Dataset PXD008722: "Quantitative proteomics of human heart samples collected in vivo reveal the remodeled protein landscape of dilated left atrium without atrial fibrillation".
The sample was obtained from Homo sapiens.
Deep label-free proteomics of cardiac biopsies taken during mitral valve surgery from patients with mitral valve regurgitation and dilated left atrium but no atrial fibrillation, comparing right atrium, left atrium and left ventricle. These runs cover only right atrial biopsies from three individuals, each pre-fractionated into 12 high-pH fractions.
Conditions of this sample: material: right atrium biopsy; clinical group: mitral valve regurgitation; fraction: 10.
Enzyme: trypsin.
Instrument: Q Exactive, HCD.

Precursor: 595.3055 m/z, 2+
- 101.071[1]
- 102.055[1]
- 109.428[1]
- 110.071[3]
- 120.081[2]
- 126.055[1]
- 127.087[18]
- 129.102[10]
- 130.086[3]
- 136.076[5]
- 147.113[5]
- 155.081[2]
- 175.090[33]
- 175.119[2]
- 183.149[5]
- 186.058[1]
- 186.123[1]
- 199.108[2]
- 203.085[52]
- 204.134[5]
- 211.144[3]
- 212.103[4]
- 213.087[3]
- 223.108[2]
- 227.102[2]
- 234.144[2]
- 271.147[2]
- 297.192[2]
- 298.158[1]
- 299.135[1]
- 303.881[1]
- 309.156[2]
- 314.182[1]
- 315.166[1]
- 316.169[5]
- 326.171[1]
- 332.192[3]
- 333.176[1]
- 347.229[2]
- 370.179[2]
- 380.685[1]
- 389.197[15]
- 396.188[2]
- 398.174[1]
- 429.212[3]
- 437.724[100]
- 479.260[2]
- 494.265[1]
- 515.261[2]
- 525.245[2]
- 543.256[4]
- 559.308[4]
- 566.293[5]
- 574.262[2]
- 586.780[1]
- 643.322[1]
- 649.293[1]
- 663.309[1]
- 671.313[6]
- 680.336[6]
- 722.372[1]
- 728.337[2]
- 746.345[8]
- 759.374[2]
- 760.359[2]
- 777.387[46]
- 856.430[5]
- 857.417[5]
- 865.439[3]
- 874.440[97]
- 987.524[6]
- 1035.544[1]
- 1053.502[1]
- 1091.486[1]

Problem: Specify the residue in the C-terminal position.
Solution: It is lysine (K).

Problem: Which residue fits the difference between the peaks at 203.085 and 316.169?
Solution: A gap of 113.084 fits leucine or isoleucine (L/I), residue mass 113.084.

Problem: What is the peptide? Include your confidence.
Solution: AMLPPNSFQGK - 0.99

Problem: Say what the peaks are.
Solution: 147.113 [y1] | 204.134 [y2] | 332.192 [y3] | 479.260 [y4] | 566.293 [y5] | 680.336 [y6] | 777.387 [y7] | 389.197 [y7++] | 874.440 [y8] | 437.724 [y8++] | 987.524 [y9] | 494.265 [y9++] | 203.085 [b2] | 316.169 [b3] | 129.102 [y1-H2O] | 130.086 [y1-NH3] | 186.123 [y2-H2O] | 314.182 [y3-H2O] | 315.166 [y3-NH3] | 663.309 [y6-NH3] | 759.374 [y7-H2O] | 760.359 [y7-NH3] | 380.685 [y7-NH3++] | 856.430 [y8-H2O] | 857.417 [y8-NH3] | 429.212 [y8-NH3++] | 298.158 [b3-H2O] | 175.090 [a2] | 183.149 [LP-CO internal] | 211.144 [LP internal] | 212.103 [PN internal] | 299.135 [PNS internal] | 309.156 [PPN internal] | 396.188 [PPNS internal] | 543.256 [PPNSF internal] | 574.262 [PNSFQ internal] | 671.313 [PPNSFQ internal] | 101.071 [immonium Q] | 120.081 [immonium F]

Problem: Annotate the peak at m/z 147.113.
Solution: It is y1 at m/z 147.113: the last residue (K), charge 1+.

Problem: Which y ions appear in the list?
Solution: y1, y2, y3, y4, y5, y6, y7, y8 and y9.